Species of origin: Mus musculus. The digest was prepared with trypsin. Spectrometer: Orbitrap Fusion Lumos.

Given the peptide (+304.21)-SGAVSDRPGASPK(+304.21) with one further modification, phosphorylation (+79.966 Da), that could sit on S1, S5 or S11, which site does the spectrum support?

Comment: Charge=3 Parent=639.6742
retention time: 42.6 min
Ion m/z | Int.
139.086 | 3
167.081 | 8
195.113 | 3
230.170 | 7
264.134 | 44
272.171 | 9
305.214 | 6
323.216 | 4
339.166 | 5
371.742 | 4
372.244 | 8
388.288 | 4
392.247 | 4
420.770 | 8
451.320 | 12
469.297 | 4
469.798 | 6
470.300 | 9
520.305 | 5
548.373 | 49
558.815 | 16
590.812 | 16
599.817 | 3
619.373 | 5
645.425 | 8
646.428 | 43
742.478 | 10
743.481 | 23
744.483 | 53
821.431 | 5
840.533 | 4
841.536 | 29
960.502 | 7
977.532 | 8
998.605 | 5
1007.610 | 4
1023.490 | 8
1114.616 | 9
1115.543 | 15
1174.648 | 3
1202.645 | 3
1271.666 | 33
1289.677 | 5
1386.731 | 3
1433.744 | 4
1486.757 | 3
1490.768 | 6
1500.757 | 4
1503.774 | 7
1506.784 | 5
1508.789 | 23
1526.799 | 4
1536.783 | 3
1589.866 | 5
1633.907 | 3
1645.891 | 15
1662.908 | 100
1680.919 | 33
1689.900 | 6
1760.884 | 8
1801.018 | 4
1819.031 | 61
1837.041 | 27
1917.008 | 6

The ions b6 at 821.431, b7 at 977.532 and b10 at 1202.645 fit S11 and not S5. The assignment to S11 agrees with b3 at 520.305, b6 at 821.431 and b7 at 977.532, while the assignment to S1 does not. S11 is the site: (+304.21)-SGAVSDRPGAS(+79.97)PK(+304.21).

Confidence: 99%
Fragment assignments:
451.320	y1
548.373	y2
392.247	b1
520.305	b3
619.373	b4
821.431	b6
977.532	b7
1202.645	b10
998.605	y7-H3PO4
960.502	b7-NH3
1271.666	b11-H3PO4
1174.648	a10
1917.008	p
305.214	tag ion